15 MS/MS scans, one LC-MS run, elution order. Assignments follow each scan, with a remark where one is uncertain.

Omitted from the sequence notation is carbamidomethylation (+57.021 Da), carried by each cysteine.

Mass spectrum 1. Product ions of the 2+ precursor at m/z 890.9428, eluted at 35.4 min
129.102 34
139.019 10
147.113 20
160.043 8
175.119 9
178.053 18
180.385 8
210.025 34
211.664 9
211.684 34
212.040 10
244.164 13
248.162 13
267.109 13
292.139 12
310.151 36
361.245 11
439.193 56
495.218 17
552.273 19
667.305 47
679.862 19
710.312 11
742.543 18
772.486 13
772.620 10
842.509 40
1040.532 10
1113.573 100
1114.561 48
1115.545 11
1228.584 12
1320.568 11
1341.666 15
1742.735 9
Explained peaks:
129.102: y1-H2O
147.113: y1
248.162: y2
267.109: internal-HE
292.139: b3-H2O
310.151: b3
361.245: y3
439.193: b4
495.218: internal-HELD
552.273: b5
667.305: b6
710.312: b13²⁺
1113.573: y10
1228.584: y11
1320.568: b12
1341.666: y12
Proposed peptide: ATHELDPNGPCQVITK via the M+1 peak, firm, 99%
Formula: C75H122N22O26S | Bonds covered: 8 of 15

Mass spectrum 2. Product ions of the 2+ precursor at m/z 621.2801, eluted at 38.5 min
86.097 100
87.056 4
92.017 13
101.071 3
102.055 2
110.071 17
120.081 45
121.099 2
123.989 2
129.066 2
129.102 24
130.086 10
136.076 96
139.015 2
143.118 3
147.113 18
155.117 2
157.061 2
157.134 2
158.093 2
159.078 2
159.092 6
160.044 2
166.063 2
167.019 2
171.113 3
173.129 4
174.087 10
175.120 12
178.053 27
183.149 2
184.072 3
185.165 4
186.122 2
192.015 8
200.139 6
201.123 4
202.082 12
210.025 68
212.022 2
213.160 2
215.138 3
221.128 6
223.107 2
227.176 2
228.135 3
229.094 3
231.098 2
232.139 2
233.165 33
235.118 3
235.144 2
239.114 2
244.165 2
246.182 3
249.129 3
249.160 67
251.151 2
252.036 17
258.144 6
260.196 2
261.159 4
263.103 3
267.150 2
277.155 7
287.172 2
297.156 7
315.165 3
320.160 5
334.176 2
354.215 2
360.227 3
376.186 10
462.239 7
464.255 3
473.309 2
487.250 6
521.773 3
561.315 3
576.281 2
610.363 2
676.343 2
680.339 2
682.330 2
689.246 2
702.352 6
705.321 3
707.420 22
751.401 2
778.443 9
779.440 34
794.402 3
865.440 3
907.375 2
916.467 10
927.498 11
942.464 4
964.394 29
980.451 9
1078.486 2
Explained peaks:
86.097: imm(L/I)
87.056: imm(N)
102.055: imm(E)
129.102: y1-H2O
130.086: y1-NH3
136.076: imm(Y)
147.113: y1
159.092: imm(W)
249.160: a2
258.144: y2-H2O
277.155: b2
334.176: b3
462.239: y3
576.281: y4
705.321: y5
907.375: y7
964.394: y8
Proposed peptide: YIGSDENWEK via the M+1 peak, fair, 70%

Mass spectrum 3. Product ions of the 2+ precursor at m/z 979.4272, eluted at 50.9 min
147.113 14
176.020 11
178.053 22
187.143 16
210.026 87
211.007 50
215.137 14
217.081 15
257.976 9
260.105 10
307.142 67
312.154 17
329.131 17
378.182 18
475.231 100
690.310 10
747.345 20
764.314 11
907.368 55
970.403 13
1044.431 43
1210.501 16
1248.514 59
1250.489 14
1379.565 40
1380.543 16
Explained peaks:
147.113: y1
187.143: a2
215.137: b2
217.081: internal-TD
307.142: y2
312.154: b3-H2O
378.182: y3
475.231: y4
690.310: y6
747.345: y7
907.368: y8
970.403: prec-NH3²⁺
1044.431: y9
1210.501: b10
1248.514: y11
1379.565: y12
Proposed peptide: LTDTFMGFHCGNTPACK via the M+1 peak, firm, 99%
Formula: C83H125N23O26S3 | Bonds covered: 11 of 16

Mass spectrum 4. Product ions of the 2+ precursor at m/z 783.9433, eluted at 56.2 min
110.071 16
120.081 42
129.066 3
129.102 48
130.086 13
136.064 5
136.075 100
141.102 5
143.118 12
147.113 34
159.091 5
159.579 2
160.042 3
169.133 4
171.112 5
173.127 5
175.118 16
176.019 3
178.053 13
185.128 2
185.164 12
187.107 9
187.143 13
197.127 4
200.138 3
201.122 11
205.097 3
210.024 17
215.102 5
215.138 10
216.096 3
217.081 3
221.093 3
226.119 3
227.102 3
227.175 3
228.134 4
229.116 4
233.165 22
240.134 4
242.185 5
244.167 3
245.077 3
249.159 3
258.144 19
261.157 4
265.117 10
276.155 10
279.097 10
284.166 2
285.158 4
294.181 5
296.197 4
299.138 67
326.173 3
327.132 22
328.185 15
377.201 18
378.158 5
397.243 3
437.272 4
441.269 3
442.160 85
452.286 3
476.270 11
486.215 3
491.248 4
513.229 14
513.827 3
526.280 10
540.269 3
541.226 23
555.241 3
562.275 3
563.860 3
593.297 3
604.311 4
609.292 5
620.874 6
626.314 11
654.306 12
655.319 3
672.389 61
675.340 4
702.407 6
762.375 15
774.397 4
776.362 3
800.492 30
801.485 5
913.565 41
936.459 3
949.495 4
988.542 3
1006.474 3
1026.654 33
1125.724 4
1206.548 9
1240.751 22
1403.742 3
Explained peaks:
129.102: y1-H2O
130.086: y1-NH3
136.075: imm(Y)
147.113: y1
169.133: internal-PV-CO
173.127: internal-VT-CO
187.107: internal-DV-CO
197.127: internal-PV
201.122: internal-VT
215.102: internal-DV
227.175: internal-IL
242.185: internal-LK
258.144: y2-H2O
276.155: y2
279.097: internal-YD
296.197: internal-PVV
299.138: a2
327.132: b2
328.185: y6-NH3²⁺
377.201: y3
397.243: internal-PVVT
441.269: internal-DVIL
442.160: b3
476.270: y4
491.248: internal-YDVI
513.229: a4
513.827: y9²⁺
541.226: b4
620.874: y11²⁺
626.314: a5
654.306: b5
672.389: y6
702.407: y12²⁺
800.492: y7
913.565: y8
1026.654: y9
1125.724: y10
1240.751: y11
1403.742: b12-NH3
Proposed peptide: YYDVILKPVVTEK, firm, 99%
Formula: C75H119N15O21 | Bonds covered: 11 of 12 | Cleavage: one end was not made by the enzyme

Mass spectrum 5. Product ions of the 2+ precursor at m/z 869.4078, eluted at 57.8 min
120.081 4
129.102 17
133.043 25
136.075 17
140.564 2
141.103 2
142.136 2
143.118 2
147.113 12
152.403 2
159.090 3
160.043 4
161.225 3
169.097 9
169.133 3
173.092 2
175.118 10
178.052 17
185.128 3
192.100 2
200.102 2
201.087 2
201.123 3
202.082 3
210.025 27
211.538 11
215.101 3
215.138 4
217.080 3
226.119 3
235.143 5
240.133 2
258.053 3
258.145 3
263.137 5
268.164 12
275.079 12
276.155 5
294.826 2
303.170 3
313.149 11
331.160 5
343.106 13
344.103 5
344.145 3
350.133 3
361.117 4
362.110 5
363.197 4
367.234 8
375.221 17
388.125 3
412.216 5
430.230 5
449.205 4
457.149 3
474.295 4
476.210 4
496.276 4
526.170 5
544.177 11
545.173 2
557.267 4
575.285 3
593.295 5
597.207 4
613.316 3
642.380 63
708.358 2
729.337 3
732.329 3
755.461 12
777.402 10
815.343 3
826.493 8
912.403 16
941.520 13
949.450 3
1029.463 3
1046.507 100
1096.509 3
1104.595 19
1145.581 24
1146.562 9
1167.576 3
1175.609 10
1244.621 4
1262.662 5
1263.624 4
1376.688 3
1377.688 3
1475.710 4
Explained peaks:
129.102: y1-H2O
133.043: imm(C(cam))
136.075: imm(Y)
147.113: y1
173.092: a2
201.087: b2
258.145: y2-H2O
268.164: internal-PAV
276.155: y2
343.106: b3-H2O
344.103: internal-CNS-H2O
350.133: internal-AYD
361.117: b3
362.110: internal-CNS
367.234: internal-PAVV
375.221: y3
457.149: b4-H2O
474.295: y4
496.276: internal-PAVVE
544.177: b5-H2O
545.173: b5-NH3
642.380: y6
755.461: y7
826.493: y8
941.520: y9
1104.595: y10
1175.609: y11
1262.662: y12
1376.688: y13
1377.688: y13 iso1
Proposed peptide: EACNSAYDALPAVVEK via the M+1 peak, good, 95%
Formula: C74H117N19O27S | Bonds covered: 13 of 15

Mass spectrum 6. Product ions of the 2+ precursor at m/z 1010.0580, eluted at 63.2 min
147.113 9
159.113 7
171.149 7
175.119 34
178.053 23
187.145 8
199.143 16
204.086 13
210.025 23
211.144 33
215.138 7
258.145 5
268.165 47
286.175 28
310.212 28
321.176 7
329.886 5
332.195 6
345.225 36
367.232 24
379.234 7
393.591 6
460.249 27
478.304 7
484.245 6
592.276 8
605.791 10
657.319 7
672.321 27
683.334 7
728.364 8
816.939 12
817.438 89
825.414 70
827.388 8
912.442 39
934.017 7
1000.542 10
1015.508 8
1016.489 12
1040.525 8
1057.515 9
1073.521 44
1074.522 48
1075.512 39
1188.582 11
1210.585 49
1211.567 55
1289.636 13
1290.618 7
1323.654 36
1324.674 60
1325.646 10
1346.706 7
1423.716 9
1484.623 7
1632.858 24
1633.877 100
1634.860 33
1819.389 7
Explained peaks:
171.149: a2
175.119: y1
199.143: b2
268.165: b3-H2O
286.175: b3
310.212: internal-VPL
345.225: y3
367.232: b4-H2O
460.249: y4
605.791: y12²⁺
672.321: y6
816.939: y16²⁺
817.438: y16²⁺ iso1
1000.542: prec-NH3²⁺
1016.489: y10
1073.521: y11
1074.522: y11 iso1
1210.585: y12
1323.654: y13
1632.858: y16
Proposed peptide: VVSVPLVLHGTSGVPDDAVR via the M+2 peak, firm, 99%
Formula: C89H149N25O28 | Bonds covered: 11 of 19

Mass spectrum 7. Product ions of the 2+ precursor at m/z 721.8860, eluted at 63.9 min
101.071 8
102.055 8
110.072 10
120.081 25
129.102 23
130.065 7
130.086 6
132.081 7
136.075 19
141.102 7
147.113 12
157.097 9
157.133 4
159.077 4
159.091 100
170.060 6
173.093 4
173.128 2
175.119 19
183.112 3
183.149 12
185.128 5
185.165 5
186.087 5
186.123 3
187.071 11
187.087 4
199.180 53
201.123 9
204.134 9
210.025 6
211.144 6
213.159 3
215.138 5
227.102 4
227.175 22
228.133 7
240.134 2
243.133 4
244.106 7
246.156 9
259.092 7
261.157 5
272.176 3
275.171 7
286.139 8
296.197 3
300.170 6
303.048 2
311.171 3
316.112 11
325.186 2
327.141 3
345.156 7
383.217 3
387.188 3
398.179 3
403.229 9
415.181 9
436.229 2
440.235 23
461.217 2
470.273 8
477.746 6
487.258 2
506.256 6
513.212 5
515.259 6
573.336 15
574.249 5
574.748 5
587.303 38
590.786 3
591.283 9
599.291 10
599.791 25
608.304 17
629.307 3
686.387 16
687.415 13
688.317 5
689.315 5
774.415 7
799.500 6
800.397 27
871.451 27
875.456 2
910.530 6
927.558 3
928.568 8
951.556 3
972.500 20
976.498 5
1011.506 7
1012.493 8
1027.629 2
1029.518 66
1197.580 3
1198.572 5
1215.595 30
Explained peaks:
110.072: imm(H)
120.081: imm(F)
159.077: internal-GT
159.091: imm(W)
173.093: internal-TA
175.119: y1
186.087: internal-AN
199.180: a2
227.175: b2
244.106: internal-WG
246.156: y2
272.176: internal-LW-CO
300.170: internal-LW
345.156: internal-WGT
383.217: y3
436.229: y8²⁺
440.235: y4
470.273: b4
477.746: y9-H2O²⁺
506.256: y10-H2O²⁺
515.259: y10²⁺
587.303: y5
599.291: y11-H2O²⁺
599.791: y11-NH3²⁺
608.304: y11²⁺
871.451: y8
972.500: y9
1011.506: y10-H2O
1012.493: y10-NH3
1029.518: y10
1197.580: y11-H2O
1198.572: y11-NH3
1215.595: y11
Proposed peptide: LLWGTANVFGHAR via the M+1 peak, firm, 99%
Formula: C67H100N20O16 | Bonds covered: 9 of 12

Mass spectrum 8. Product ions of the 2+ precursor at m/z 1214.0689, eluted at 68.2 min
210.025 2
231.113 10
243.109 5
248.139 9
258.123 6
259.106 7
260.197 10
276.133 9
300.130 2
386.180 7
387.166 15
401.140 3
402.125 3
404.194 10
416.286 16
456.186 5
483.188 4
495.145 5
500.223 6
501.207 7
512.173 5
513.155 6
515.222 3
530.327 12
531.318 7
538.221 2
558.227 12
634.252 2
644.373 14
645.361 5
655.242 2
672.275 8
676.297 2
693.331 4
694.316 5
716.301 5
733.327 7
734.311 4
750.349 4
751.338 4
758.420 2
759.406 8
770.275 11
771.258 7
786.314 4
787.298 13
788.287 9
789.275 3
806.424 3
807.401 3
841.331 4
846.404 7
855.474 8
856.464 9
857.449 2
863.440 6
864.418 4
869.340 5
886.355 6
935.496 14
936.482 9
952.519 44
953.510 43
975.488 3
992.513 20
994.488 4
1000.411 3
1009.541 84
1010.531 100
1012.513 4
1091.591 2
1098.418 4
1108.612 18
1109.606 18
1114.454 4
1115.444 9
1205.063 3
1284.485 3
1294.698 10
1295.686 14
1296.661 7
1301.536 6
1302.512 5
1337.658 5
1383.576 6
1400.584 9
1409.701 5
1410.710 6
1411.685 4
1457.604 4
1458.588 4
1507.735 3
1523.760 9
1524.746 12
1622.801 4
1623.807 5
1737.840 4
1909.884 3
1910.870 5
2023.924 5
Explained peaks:
243.109: internal-QN
248.139: a2
258.123: b2-H2O
259.106: b2-NH3
260.197: y2
276.133: b2
300.130: internal-QNG
386.180: b3-H2O
387.166: b3-NH3
401.140: internal-NGND
404.194: b3
416.286: y4
500.223: b4-H2O
501.207: b4-NH3
530.327: y5
558.227: b5-NH3
644.373: y6
672.275: b6-NH3
758.420: y7
786.314: b7-H2O
787.298: b7-NH3
855.474: y8
886.355: b8-NH3
935.496: y9-NH3
952.519: y9
992.513: y10-NH3
1000.411: b9-H2O
1009.541: y10
1091.591: y11-NH3
1108.612: y11
1109.606: y11 iso1
1115.444: b10-H2O
1205.063: prec-H2O²⁺
1294.698: y12
1301.536: b11-H2O
1302.512: b11-NH3
1400.584: b12-H2O
1409.701: y13
1410.710: y13 iso1
1457.604: b13-H2O
1458.588: b13-NH3
1507.735: y14-NH3
1524.746: y14
1623.807: y15
1909.884: y18
2023.924: y19
Proposed peptide: QFQNGNDVN[Deamidated]DWVGPPNNNGVIK, speculative, 30% or QFQNGNDVNDWVGPPN[Deamidated]NNGVIK, speculative, 10%

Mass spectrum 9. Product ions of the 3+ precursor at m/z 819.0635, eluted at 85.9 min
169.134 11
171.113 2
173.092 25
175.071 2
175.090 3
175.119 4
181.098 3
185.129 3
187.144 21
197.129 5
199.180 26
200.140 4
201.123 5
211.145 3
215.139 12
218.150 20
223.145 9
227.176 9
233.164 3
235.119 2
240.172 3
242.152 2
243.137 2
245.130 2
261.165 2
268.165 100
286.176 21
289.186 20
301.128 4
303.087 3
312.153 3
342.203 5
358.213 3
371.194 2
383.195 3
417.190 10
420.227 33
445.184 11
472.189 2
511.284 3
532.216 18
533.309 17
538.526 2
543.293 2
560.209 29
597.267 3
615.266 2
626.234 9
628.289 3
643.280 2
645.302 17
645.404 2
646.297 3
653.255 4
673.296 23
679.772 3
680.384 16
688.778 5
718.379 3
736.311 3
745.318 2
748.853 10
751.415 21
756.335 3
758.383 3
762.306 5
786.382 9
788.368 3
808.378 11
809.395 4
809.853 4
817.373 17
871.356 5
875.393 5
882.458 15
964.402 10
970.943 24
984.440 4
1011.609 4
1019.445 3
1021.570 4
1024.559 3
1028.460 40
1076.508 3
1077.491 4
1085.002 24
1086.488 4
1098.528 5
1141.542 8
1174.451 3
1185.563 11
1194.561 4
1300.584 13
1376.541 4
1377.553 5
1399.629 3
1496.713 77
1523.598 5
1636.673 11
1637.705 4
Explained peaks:
169.134: internal-PV-CO
173.092: b2
175.071: internal-SS
187.144: internal-TL-CO
197.129: internal-PV
199.180: internal-LL-CO
200.140: y2-H2O
201.123: y2-NH3
215.139: internal-TL
218.150: y2
227.176: internal-LL
235.119: internal-HP
245.130: internal-IM
268.165: b3-H2O
286.176: b3
289.186: y3
301.128: internal-YH
312.153: internal-PVD
342.203: internal-LLD
420.227: y4
445.184: internal-GSYH
533.309: y5
680.384: y6
748.853: y14²⁺
751.415: y7
808.378: y15-H2O²⁺
882.458: y8
970.943: y18²⁺
1019.445: y19-H2O²⁺
1028.460: y19²⁺
1085.002: y20²⁺
1098.528: y10
1141.542: y21²⁺
1185.563: y11
1300.584: y12
1496.713: y14
Proposed peptide: ATLLDGSYHPVDSSEMAFIMAAK via the M+1 peak, firm, 99%
Formula: C108H168N26O35S2 | Bonds covered: 15 of 22

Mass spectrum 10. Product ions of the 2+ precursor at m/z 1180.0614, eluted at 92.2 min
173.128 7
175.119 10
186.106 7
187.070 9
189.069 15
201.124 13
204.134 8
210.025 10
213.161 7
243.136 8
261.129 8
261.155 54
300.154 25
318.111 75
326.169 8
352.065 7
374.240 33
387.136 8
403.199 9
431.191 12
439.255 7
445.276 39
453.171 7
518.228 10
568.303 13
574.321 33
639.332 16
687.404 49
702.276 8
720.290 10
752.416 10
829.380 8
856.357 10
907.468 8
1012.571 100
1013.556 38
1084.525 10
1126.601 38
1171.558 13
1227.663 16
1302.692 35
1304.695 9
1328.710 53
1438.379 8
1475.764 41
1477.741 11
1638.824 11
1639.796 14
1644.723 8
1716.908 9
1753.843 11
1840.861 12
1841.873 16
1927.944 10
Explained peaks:
173.128: internal-LS-CO
187.070: internal-GE
189.069: b2
201.124: internal-LS
204.134: y2
213.161: internal-VL
243.136: internal-EL
261.155: y3
300.154: internal-GEL
318.111: b3
326.169: internal-PEV
374.240: y4
403.199: a4
431.191: b4
439.255: internal-PEVL
445.276: y5
518.228: b5
574.321: y6
639.332: internal-PEVLEA
687.404: y7
702.276: b7-H2O
720.290: b7
1012.571: y10
1126.601: y11
1227.663: y12
1328.710: y13
1475.764: y14
1638.824: y15
1753.843: y16
1840.861: y17
1841.873: y17 iso1
1927.944: y18
Proposed peptide: MGELSSDYFTTNPEVLEAIGGK via the M+1 peak, firm, 99%
Formula: C103H160N24O37S | Bonds covered: 17 of 21

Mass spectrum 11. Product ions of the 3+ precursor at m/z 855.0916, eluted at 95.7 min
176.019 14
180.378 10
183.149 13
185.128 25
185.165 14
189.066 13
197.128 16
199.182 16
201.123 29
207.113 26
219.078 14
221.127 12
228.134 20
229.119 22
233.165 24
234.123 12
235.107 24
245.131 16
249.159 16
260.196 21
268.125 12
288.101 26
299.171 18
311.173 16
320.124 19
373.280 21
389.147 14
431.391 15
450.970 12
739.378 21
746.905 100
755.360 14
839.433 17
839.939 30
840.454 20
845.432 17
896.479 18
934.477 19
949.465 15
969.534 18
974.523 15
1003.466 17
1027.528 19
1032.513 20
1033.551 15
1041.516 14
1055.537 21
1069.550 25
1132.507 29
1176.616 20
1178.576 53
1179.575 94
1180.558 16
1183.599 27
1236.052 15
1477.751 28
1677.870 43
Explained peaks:
219.078: b2
260.196: y2
288.101: b3-H2O
373.280: y3
739.378: y13²⁺
839.433: y15²⁺
839.939: y15²⁺ iso1
1055.537: y19²⁺
1176.616: y10
1477.751: y13
1677.870: y15
Proposed peptide: MSSFGDFISLSDVCDKDTALLIK via the M+1 peak, good, 90%
Formula: C112H180N26O38S2 | Bonds covered: 7 of 22

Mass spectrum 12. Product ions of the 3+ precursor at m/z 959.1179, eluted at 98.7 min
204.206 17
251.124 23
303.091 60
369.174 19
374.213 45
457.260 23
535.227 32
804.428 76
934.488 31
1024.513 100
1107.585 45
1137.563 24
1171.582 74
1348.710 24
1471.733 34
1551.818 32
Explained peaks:
374.213: y3
804.428: y7
1024.513: y9
1171.582: y10
Proposed peptide: GQGPAWSNSLFEDNAEFGYGM[Oxidation]LLAQR via the M+1 peak, tentative, 55%

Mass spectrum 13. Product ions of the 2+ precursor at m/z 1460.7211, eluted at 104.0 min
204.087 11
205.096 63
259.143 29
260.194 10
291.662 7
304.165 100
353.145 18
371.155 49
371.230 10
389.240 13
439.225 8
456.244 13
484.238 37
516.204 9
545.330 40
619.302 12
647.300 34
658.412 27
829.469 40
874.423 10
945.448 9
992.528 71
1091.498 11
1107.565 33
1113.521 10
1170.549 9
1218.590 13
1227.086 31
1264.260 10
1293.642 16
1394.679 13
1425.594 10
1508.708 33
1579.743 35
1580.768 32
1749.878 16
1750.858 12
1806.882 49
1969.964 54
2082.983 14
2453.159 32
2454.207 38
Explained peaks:
205.096: b2
260.194: y2
304.165: b3
371.155: internal-PGSE
371.230: y3-H2O
389.240: y3
484.238: internal-PGSEI
545.330: y5
647.300: internal-PGSEIY
658.412: y6
829.469: y8
992.528: y9
1107.565: y10
1113.521: b10
1170.549: b11
1218.590: y23-NH3²⁺
1227.086: y23²⁺
1293.642: y11
1394.679: y12
1508.708: y13
1749.878: y16
1806.882: y17
1969.964: y18
2453.159: y23
Proposed peptide: GFVYPGSEIYGGLANTWDYGNLGVELK via the M+1 peak, firm, 99%
Formula: C136H195N31O41 | Bonds covered: 16 of 26

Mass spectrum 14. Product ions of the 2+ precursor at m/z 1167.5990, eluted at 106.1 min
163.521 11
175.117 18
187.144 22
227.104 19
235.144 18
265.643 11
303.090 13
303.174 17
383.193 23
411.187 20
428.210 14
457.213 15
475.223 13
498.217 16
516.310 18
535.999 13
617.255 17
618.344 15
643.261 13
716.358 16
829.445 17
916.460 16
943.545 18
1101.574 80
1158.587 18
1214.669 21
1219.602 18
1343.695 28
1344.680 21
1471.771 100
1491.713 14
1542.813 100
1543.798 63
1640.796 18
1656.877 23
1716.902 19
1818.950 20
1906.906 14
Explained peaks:
175.117: y1
411.187: b4-NH3
428.210: b4
498.217: b5-NH3
618.344: y5
1101.574: y9
1158.587: prec-NH3²⁺
1214.669: y10
1343.695: y11
1471.771: y13
1542.813: y14
1818.950: y16
Proposed peptide: QEGISYIAGAELPCLIVNVMR via the M+1 peak, tentative, 45% or QEGISYLAGAELPCLIVNVMR via the M+1 peak, tentative, 45%

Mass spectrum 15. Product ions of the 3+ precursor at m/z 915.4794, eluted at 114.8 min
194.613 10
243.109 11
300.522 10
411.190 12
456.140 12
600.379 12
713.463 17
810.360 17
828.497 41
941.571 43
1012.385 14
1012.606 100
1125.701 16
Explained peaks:
243.109: internal-NQ
600.379: y5
713.463: y6
828.497: y7
941.571: y8
1012.606: y9
1125.701: y10
Proposed peptide: IPTDIYESAEEGANQIALDIAQLIR via the M+1 peak, good, 85%
Formula: C120H195N31O42 | Bonds covered: 6 of 24

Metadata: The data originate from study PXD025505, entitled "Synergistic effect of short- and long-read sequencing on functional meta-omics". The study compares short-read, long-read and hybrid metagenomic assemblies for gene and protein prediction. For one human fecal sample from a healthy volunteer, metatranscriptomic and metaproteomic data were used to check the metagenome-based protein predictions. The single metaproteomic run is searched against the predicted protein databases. Recorded for this sample: organism: human gut metagenome; material: feces; clinical group: healthy; extract: protein fraction from sequential DNA/RNA/protein extraction, in-gel tryptic digest. The peptides come from proteins digested with trypsin. The peptides were measured on Q Exactive HF.